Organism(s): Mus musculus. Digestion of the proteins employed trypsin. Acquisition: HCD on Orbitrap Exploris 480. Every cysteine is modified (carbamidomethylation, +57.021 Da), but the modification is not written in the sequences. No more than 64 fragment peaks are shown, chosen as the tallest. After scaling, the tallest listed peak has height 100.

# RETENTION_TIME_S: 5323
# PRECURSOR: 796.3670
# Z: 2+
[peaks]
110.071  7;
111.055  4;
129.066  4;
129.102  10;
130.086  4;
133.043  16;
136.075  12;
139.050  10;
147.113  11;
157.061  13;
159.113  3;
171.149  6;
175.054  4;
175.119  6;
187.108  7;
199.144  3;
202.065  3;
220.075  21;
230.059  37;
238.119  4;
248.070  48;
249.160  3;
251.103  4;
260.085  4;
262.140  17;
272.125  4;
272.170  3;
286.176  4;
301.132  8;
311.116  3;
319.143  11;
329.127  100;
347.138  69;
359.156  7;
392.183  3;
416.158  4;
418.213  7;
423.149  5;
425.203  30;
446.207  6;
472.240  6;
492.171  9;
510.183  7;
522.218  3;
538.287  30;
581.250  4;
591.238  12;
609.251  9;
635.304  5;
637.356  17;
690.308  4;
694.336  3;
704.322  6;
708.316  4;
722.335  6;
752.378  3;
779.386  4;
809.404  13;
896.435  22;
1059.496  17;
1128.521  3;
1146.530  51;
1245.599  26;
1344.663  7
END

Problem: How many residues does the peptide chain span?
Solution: 14 residues long.

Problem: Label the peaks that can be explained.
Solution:
m/z 129.10: y1-H2O
m/z 130.09: y1-NH3
m/z 133.04: a1
m/z 136.08: Y immonium
m/z 147.11: y1
m/z 159.11: internal SV-CO
m/z 171.15: internal VV-CO
m/z 187.11: internal SV
m/z 199.14: internal VV
m/z 220.08: a2
m/z 230.06: b2-H2O
m/z 248.07: b2
m/z 251.10: internal SY
m/z 262.14: y2
m/z 272.13: internal GDV
m/z 286.18: internal SVV
m/z 319.14: a3
m/z 329.13: b3-H2O
m/z 347.14: b3
m/z 359.16: internal SGDV
m/z 392.18: internal LYD
m/z 418.21: a4
m/z 423.15: internal YSGD
m/z 425.20: y3
m/z 446.21: b4
m/z 538.29: y4
m/z 637.36: y5
m/z 752.38: y6
m/z 809.40: y7
m/z 896.44: y8
m/z 1059.50: y9
m/z 1128.52: y10-H2O
m/z 1146.53: y10
m/z 1245.60: y11
m/z 1344.66: y12

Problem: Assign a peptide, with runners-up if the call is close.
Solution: {"CSVVSYSGDVLYDK": "very high, 99%"}

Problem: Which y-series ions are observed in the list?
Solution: y1, y2, y3, y4, y5, y6, y7, y8, y9, y10, y11 and y12.

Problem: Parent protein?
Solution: Apoptosis-enhancing nuclease (Aen, Q9CZI9), residues 131 to 144.